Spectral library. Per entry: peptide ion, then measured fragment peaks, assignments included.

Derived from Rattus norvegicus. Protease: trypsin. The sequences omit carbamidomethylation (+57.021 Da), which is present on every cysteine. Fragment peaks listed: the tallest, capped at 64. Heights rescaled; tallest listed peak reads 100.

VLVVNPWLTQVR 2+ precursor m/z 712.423
* 101.07 (7) = Q immonium
* 102.05 (3)
* 110.07 (17)
* 114.07 (3)
* 116.07 (3)
* 120.08 (19)
* 125.07 (3)
* 127.09 (3)
* 129.10 (12)
* 130.09 (4)
* 136.08 (14)
* 147.11 (8)
* 155.08 (7)
* 158.09 (4) = y1-17
* 159.09 (8) = W immonium
* 159.11 (4)
* 169.10 (7)
* 171.15 (11) = int. VV-28
* 173.09 (3)
* 175.12 (15) = y1
* 178.09 (6)
* 185.16 (56) = a2
* 186.12 (3) = int. VN-28
* 195.08 (3)
* 199.14 (7) = int. VV
* 213.16 (100) = b2
* 214.12 (10) = int. VN
* 230.11 (5) = int. TQ
* 242.11 (3)
* 244.16 (3)
* 255.06 (38)
* 256.14 (7) = int. PW-28
* 257.16 (3) = y2-17
* 265.15 (5)
* 267.21 (5)
* 268.16 (5)
* 274.19 (4) = y2
* 282.18 (3)
* 284.14 (10) = int. PW
* 302.11 (3)
* 312.23 (24) = b3
* 313.19 (10) = int. VVN
* 327.20 (5)
* 381.25 (3)
* 397.22 (4) = int. PWL
* 402.24 (4) = y3
* 433.20 (7)
* 450.26 (8) = y7(2+)
* 466.23 (4)
* 475.24 (13)
* 488.24 (7)
* 488.74 (9)
* 490.25 (3)
* 497.25 (20) = int. VNPW
* 503.29 (12) = y4
* 616.38 (10) = y5
* 802.45 (10) = y6
* 821.37 (8)
* 882.48 (5) = y7-17
* 899.51 (60) = y7
* 996.52 (3) = y8-17
* 1013.55 (28) = y8
* 1112.62 (22) = y9
* 1211.69 (11) = y10
How sure: 99%

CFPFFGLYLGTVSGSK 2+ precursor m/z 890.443
* 120.08 (58) = F immonium
* 129.10 (10) = y1-18
* 133.04 (29) = a1
* 136.08 (21) = Y immonium
* 161.04 (6)
* 175.12 (10)
* 189.10 (13)
* 217.10 (6)
* 217.13 (60) = int. FP-28
* 226.12 (10)
* 235.09 (15)
* 245.13 (44) = int. FP
* 263.09 (15)
* 280.11 (100) = a2
* 291.17 (10) = y3
* 308.11 (22) = b2
* 378.20 (32) = y4
* 392.20 (6) = int. FPF
* 449.22 (13) = int. PFFG
* 485.25 (9)
* 583.40 (7)
* 635.34 (28) = y7
* 748.42 (18) = y8
* 911.48 (21) = y9
* 1081.58 (15) = y11
* 1228.65 (16) = y12
How sure: 99%

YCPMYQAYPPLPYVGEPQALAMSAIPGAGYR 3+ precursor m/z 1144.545
* 101.07 (4) = Q immonium
* 115.09 (10)
* 126.05 (5)
* 133.04 (5) = C(cam) immonium
* 136.08 (30) = Y immonium
* 175.12 (14) = y1
* 181.10 (8)
* 195.11 (7) = int. PP
* 198.12 (5) = int. PQ-28
* 200.10 (4) = int. QA
* 201.11 (9) = int. PM-28
* 226.12 (31) = int. PQ
* 229.10 (16) = int. PM
* 233.13 (20) = int. YP-28
* 261.12 (24) = int. YP
* 283.14 (4) = int. PGAG
* 292.13 (7) = int. YQ
* 297.16 (31) = int. PQA
* 308.20 (26) = int. PPL
* 321.09 (5)
* 324.10 (10) = b2
* 360.19 (8) = int. PYV
* 363.17 (8) = int. YQA
* 382.24 (5)
* 389.13 (10) = int. CPM
* 392.16 (14) = int. PMY
* 395.20 (4) = y3
* 409.19 (6)
* 410.24 (10) = int. PQAL
* 418.21 (7)
* 453.28 (4)
* 471.26 (4) = int. YPPL
* 481.28 (7) = int. PQALA
* 518.26 (4)
* 520.22 (16) = int. PMYQ
* 523.26 (5) = y5
* 540.32 (5)
* 546.26 (14) = int. PYVGE
* 552.19 (8) = b4
* 560.28 (6)
* 568.31 (10) = int. PPLPY
* 591.26 (13) = int. PMYQA
* 603.29 (14) = y6-17
* 620.31 (100) = y6
* 639.38 (11)
* 667.38 (14) = int. PPLPYV
* 726.33 (4)
* 733.40 (18) = y7
* 754.32 (8) = int. PMYQAY
* 804.43 (16) = y8
* 825.45 (7)
* 853.44 (24)
* 891.47 (30) = y9
* 914.35 (9) = b7
* 1022.51 (22) = y10
* 1077.42 (10) = b8
* 1093.54 (26) = y11
* 1149.59 (6)
* 1178.11 (12) = y23(2+)
* 1178.61 (22) = y23(2+)+i
* 1206.63 (14) = y12
* 1277.67 (8) = y13
* 1502.78 (24) = y15
* 1688.84 (8) = y17
How sure: 99%

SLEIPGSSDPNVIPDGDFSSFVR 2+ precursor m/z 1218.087
* 102.06 (8) = E immonium
* 105.07 (4)
* 110.07 (4)
* 120.08 (12) = F immonium
* 126.05 (12)
* 127.09 (5) = int. PG-28
* 129.10 (6)
* 133.04 (5)
* 136.08 (7)
* 138.05 (27)
* 155.08 (11) = int. PG
* 167.08 (7)
* 168.06 (12)
* 173.13 (78) = a2
* 175.12 (16) = y1
* 179.03 (6)
* 185.09 (5)
* 186.08 (7)
* 197.13 (9)
* 201.12 (91) = b2
* 204.09 (19)
* 212.10 (19) = int. PN
* 215.14 (6) = int. LE-28
* 216.10 (5)
* 224.10 (3) = int. PGS-18
* 242.11 (9) = int. PGS
* 243.13 (5) = int. LE
* 244.16 (7)
* 274.09 (6)
* 280.16 (3)
* 284.12 (13)
* 311.13 (5)
* 311.17 (22) = int. PNV
* 312.15 (3) = b3-18
* 316.10 (6)
* 329.14 (6) = int. PGSS
* 330.16 (70) = b3
* 366.14 (5)
* 385.13 (4) = int. PDGD
* 396.26 (3)
* 408.15 (4)
* 424.25 (7) = int. PNVI
* 426.16 (15)
* 426.20 (4) = int. DPNV
* 427.22 (3)
* 444.17 (74) = int. PGSSD
* 655.27 (8)
* 726.34 (6)
* 736.32 (3)
* 737.31 (3)
* 742.39 (38) = y6
* 754.33 (17)
* 839.42 (5)
* 867.42 (9)
* 914.43 (44) = y8
* 996.97 (4) = y19(2+)
* 1029.46 (4) = y9
* 1109.49 (4) = y10-17
* 1126.51 (100) = y10
* 1239.60 (21) = y11
* 1338.67 (4) = y12
* 1339.65 (3)
* 1549.76 (40) = y14
* 1992.92 (8) = y19
How sure: 99%